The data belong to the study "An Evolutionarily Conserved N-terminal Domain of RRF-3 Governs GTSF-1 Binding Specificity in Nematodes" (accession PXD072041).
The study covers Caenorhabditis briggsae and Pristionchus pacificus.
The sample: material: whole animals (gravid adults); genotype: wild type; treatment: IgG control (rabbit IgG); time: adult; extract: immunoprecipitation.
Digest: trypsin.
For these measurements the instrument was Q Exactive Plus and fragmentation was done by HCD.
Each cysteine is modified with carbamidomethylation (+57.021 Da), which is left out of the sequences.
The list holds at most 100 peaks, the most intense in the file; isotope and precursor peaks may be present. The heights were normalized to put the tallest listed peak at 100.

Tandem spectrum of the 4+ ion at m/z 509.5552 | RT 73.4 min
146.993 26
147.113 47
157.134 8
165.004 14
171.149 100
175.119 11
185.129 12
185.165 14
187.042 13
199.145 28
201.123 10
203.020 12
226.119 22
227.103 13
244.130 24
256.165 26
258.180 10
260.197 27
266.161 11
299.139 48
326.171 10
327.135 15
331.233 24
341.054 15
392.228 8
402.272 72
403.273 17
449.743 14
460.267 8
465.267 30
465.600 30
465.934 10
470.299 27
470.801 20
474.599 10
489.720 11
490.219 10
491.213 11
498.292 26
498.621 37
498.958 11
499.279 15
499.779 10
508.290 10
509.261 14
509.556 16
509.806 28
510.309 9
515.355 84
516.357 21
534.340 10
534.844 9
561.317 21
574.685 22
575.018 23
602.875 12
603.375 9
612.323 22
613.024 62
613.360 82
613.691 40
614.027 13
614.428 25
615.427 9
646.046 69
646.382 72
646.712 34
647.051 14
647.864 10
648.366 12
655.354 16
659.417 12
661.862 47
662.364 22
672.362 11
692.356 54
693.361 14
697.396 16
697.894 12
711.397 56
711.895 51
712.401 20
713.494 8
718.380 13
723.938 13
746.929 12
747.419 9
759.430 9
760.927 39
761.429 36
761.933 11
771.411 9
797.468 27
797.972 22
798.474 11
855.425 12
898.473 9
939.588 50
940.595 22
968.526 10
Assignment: VVDKFELHKPEVVIAAIK
Posterior probability: 99%
Elemental formula: C96H159N23O25 | Mass error: +1.9 ppm | Share of listed intensity explained: 70% | Bond coverage: 16 of 17 | Protein: glucuronosyltransferase (WBGene00104261, A0A2A6CW86) | Residues: 457-474 | Organism: Pristionchus pacificus | Precursor neutral mass: 2034.192 Da | Residues whose order the peaks leave open: P10-E11
Peak identities: {"147.113": "y1", "260.197": "y2", "331.233": "y3", "402.272": "y4", "515.355": "y5", "258.180": "y5++", "614.428": "y6", "713.494": "y7", "939.588": "y9", "470.299": "y9++", "534.340": "y10++", "602.875": "y11++", "659.417": "y12++", "723.938": "y13++", "797.468": "y14++", "574.685": "y15+++", "613.024": "y16+++", "646.046": "y17+++", "199.145": "b2", "718.380": "b6", "968.526": "b8", "661.862": "b11++", "711.397": "b12++", "474.599": "b12+++", "760.927": "b13++", "171.149": "a2", "509.556": "p++++", "157.134": "internal IA-CO", "185.129": "internal IA", "227.103": "internal PE", "244.130": "internal DK", "256.165": "internal IAA", "266.161": "internal HK", "326.171": "internal PEV", "508.290": "internal ELHK", "403.273": "y4 isotope", "470.801": "y9++ isotope", "509.806": "p++++ isotope", "516.357": "y5 isotope", "534.844": "y10++ isotope", "575.018": "y15+++ isotope", "603.375": "y11++ isotope", "613.360": "y16+++ isotope", "613.691": "y16+++ 2nd isotope", "614.027": "y16+++ 3rd isotope", "615.427": "y6 isotope", "646.382": "y17+++ isotope", "646.712": "y17+++ 2nd isotope", "647.051": "y17+++ 3rd isotope", "662.364": "b11++ isotope", "711.895": "b12++ isotope", "712.401": "b12++ 2nd isotope", "761.429": "b13++ isotope", "761.933": "b13++ 2nd isotope", "797.972": "y14++ isotope", "798.474": "y14++ 2nd isotope", "940.595": "y9 isotope"}